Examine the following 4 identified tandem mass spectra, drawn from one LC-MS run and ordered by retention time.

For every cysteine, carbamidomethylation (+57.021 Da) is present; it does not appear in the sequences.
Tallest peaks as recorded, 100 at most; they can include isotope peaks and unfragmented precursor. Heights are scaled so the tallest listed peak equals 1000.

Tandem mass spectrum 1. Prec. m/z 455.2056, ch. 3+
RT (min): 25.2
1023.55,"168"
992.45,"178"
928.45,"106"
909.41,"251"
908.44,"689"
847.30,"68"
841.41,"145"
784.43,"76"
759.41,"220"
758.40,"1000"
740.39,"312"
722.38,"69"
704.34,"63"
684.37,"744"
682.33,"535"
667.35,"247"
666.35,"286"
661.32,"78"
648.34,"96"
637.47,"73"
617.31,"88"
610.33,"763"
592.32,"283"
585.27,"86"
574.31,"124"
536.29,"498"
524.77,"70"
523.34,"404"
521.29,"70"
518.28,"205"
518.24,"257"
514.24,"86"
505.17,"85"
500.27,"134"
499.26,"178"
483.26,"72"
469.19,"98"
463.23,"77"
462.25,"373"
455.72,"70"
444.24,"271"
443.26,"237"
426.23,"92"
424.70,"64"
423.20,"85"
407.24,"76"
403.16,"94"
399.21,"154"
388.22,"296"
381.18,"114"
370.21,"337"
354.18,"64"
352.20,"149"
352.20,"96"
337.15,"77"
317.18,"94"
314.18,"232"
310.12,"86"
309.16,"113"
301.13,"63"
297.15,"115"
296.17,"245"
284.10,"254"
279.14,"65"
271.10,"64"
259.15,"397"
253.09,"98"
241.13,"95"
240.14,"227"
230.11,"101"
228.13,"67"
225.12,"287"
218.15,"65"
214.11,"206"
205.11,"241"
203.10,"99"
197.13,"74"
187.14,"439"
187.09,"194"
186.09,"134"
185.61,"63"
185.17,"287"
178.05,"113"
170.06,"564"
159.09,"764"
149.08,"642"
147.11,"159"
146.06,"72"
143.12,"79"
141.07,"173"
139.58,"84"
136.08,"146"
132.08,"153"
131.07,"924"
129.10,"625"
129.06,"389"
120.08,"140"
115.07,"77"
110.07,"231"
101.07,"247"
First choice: WNASGGSSVHM(ox)SK, 90%
PTMs: oxidation on M11; Error: -2.7 ppm; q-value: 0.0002
Annotation: 159.09 is imm. W; 129.10 is y1-H2O; 518.24 is y4; 284.10 is b2-NH3; 110.07 is imm. H; 992.45 is y10; 147.11 is y1; 841.41 is y9-CH4SO; 381.18 is y3; 309.16 is y5^2+; 928.45 is y10-CH4SO; 317.18 is y3-CH4SO; 617.31 is y5; 424.70 is y8^2+; 704.34 is y6; 301.13 is b2

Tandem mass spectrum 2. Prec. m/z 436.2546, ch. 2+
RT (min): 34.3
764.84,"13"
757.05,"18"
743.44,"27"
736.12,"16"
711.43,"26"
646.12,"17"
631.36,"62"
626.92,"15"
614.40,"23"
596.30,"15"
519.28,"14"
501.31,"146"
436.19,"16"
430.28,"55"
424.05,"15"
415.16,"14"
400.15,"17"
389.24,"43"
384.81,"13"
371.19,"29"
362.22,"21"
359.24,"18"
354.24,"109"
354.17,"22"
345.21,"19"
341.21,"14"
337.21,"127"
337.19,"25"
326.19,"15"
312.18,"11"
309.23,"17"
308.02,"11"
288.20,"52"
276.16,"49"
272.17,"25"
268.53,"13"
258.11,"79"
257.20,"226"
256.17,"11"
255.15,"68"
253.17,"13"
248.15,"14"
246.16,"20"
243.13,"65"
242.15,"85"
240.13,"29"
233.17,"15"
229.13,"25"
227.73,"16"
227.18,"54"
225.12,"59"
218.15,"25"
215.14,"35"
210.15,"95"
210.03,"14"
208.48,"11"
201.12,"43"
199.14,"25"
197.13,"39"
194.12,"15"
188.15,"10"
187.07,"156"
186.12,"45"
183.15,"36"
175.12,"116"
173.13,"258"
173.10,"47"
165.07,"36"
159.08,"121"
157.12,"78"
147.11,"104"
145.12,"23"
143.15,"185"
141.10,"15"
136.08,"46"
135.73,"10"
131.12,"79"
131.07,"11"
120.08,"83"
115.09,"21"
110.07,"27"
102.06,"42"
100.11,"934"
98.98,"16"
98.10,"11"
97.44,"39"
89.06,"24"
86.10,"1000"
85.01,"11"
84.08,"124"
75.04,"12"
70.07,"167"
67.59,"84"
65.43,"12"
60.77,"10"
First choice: DAALAALAR, 99%
PTMs: none; Error: +2.7 ppm; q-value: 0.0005
Annotation: 86.10 is imm. L/I; 187.07 is b2; 501.31 is y5; 159.08 is a2; 175.12 is y1; 258.11 is b3; 430.28 is y4; 371.19 is b4; 229.13 is y2-NH3; 614.40 is y6; 246.16 is y2; 359.24 is y3; 256.17 is internal-AAL

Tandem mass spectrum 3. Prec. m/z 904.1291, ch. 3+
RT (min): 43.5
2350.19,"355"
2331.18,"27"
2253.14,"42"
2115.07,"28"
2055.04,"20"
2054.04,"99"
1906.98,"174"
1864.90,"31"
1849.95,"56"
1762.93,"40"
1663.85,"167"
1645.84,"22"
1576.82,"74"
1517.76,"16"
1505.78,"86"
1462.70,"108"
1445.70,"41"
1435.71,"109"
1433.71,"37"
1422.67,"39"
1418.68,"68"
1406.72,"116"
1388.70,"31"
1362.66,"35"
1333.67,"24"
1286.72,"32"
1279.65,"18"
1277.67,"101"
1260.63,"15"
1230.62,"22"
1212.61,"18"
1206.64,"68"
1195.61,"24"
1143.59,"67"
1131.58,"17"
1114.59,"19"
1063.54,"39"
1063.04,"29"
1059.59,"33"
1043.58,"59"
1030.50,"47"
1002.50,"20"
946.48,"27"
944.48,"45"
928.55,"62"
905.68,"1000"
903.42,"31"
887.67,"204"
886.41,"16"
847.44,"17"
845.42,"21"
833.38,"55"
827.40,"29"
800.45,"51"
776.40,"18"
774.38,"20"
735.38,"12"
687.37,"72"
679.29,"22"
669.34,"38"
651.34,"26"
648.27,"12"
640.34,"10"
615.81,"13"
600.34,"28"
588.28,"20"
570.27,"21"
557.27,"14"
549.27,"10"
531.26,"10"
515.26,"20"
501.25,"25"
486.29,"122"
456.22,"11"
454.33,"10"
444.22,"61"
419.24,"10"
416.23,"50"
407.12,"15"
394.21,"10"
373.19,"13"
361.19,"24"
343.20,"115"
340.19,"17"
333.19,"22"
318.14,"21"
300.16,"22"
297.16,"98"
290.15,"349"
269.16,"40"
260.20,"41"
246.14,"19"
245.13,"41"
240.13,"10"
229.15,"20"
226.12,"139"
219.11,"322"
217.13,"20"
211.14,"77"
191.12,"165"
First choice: AFAAPGAAFGSVSAVEAYDKLSNPELK, 99%
PTMs: none; Error: +0.2 ppm; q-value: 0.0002
Annotation: 2350.19 is y23; 290.15 is b3; 219.11 is b2; 1906.98 is y18; 1663.85 is y15; 191.12 is a2; 226.12 is internal-APG; 486.29 is y4; 1406.72 is y12; 1277.67 is y11; 2054.04 is y19; 297.16 is internal-AAPG; 1505.78 is y13; 1576.82 is y14; 687.37 is y6; 1206.64 is y10; 928.55 is y8; 444.22 is internal-PGAAF; 1043.58 is y9; 1849.95 is y17; 800.45 is y7; 2253.14 is y22; 260.20 is y2; 1762.93 is y16; 1063.54 is y20^2+ isotope; 1433.71 is b16; 1388.70 is y12-H2O; 1063.04 is y20^2+; 600.34 is y5; 501.25 is internal-PGAAFG; 361.19 is b4; 1645.84 is y15-H2O; 333.19 is a4; 2055.04 is y19 isotope; 515.26 is b6; 340.19 is internal-PEL; 240.13 is internal-AAP

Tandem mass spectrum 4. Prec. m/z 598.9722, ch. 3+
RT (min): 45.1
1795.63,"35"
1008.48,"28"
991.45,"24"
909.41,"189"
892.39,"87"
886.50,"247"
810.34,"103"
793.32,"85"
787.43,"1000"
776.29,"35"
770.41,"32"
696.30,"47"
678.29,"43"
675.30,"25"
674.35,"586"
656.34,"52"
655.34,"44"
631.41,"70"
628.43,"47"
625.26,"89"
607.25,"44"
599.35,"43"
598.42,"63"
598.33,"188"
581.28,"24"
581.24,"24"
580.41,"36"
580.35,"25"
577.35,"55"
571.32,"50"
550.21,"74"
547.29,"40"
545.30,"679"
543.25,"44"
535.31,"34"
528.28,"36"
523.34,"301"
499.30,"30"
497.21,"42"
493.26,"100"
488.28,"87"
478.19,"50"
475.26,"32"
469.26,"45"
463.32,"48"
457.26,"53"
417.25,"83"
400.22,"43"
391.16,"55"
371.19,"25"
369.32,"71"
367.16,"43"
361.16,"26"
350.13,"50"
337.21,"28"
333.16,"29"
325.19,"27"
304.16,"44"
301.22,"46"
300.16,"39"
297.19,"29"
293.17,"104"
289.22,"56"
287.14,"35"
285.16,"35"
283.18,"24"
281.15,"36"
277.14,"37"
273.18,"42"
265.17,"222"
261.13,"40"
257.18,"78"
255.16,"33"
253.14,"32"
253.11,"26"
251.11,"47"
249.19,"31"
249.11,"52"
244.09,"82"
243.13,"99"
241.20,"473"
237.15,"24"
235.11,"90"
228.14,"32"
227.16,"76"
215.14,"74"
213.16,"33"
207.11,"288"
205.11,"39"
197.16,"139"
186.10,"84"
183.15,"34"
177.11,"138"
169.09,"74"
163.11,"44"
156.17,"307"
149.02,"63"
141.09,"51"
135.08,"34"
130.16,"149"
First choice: SFDQFANVVLEGALER, 99%
PTMs: none; Error: -0.0 ppm; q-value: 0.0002
Annotation: 787.43 is y7; 545.30 is y5; 674.35 is y6; 207.11 is a2; 886.50 is y8; 909.41 is b8; 810.34 is b7; 243.13 is internal-LE; 235.11 is b2; 625.26 is b5; 488.28 is y4; 892.39 is b8-NH3; 793.32 is b7-NH3; 417.25 is y3; 244.09 is internal-DQ; 391.16 is internal-FDQ; 656.34 is y6-H2O; 478.19 is b4; 350.13 is b3; 696.30 is b6; 304.16 is y2; 607.25 is b5-H2O; 678.29 is b6-H2O; 400.22 is y3-NH3; 300.16 is internal-LEG; 528.28 is y5-NH3; 287.14 is y2-NH3; 285.16 is internal-ANV; 213.16 is internal-VL; 770.41 is y7-NH3; 333.16 is internal-FAN; 1008.48 is b9; 371.19 is internal-LEGA; 991.45 is b9-NH3

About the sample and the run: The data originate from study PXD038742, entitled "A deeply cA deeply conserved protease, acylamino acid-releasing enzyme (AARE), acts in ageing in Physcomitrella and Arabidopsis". Sample details: organism: Physcomitrella patens. The enzyme used for digestion was trypsin. Instrument for these spectra: Q Exactive.